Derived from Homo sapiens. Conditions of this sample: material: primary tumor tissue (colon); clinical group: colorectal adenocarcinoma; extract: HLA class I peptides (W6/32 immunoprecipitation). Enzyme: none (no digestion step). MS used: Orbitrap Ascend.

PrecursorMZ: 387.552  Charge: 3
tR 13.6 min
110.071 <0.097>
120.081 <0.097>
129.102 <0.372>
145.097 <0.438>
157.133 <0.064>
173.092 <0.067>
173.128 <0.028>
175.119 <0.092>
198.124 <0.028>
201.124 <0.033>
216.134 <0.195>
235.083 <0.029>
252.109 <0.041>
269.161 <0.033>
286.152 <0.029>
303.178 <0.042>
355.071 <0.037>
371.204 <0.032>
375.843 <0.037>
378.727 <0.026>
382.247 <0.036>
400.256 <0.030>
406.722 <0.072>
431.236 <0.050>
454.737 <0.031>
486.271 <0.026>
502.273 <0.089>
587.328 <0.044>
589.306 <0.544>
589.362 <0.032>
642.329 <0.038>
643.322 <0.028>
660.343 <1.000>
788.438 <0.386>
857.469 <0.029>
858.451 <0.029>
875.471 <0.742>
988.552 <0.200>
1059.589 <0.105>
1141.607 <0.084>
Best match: TAISKASAQQR
How sure: 99%
Other candidates: none
Formula: C47H85N17O17
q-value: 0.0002
Source protein: ATP-dependent RNA helicase DHX15 (DHX15, O43143)
Position in protein: 459-469
Neutral mass: 1159.634 Da
Residues whose order the peaks leave open: none
Identified fragments: y(6) 660.343 | y(8) 875.471 | y(5) 589.306 | a(2) 145.097 | y(7) 788.438 | y(9) 988.552 | internal-SK 216.134 | y(10) 1059.589 | y(1) 175.119 | y(4) 502.273 | b(2) 173.092 | y(3) 431.236 | y(2) 303.178 | y(6)-H2O 642.329 | internal-IS 201.124 | internal-AISK 400.256 | y(8)-NH3 858.451 | y(2)-NH3 286.152 | y(6)-NH3 643.322 | internal-IS-CO 173.128 | internal-SK-H2O 198.124 | y(9)-NH3²⁺ 486.271